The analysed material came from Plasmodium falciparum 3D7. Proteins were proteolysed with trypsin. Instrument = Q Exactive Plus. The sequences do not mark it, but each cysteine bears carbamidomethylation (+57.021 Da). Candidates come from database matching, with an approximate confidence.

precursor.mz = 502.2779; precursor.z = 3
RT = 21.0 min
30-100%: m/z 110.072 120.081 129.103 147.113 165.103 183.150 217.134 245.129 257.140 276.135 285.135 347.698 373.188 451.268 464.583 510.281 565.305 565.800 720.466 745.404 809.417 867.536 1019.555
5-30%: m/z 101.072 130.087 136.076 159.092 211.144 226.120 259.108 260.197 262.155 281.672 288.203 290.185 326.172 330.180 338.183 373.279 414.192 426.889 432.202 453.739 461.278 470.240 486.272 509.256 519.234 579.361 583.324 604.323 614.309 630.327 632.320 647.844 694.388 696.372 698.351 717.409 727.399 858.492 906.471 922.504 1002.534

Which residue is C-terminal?
Residue: leucine or isoleucine (L/I).

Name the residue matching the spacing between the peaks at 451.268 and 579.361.
With a residue mass of 128.095, lysine (K) matches the gap of 128.093.

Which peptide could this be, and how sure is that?
LPFQPLDDKYRL (99%)

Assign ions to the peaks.
immonium Q = 101.072; immonium F = 120.081; immonium Y = 136.076; a2 = 183.150; b2 = 211.144; PF-CO internal = 217.134; QP internal = 226.120; PF internal = 245.129; FQ internal = 276.135; y4-NH3^2 = 281.672; y2 = 288.203; y4^2 = 290.185; PLD internal = 326.172; y5^2 = 347.698; PFQ internal = 373.188; y3 = 451.268; y11^3 = 464.583; PFQP internal = 470.240; b4 = 486.272; y8^2 = 510.281; y9-NH3^2 = 565.800; y4 = 579.361; b5 = 583.324; y10^2 = 647.844; y5 = 694.388; y11^2 = 696.372; PFQPLD internal = 698.351; y6 = 809.417; y7 = 922.504; y8-NH3 = 1002.534; y8 = 1019.555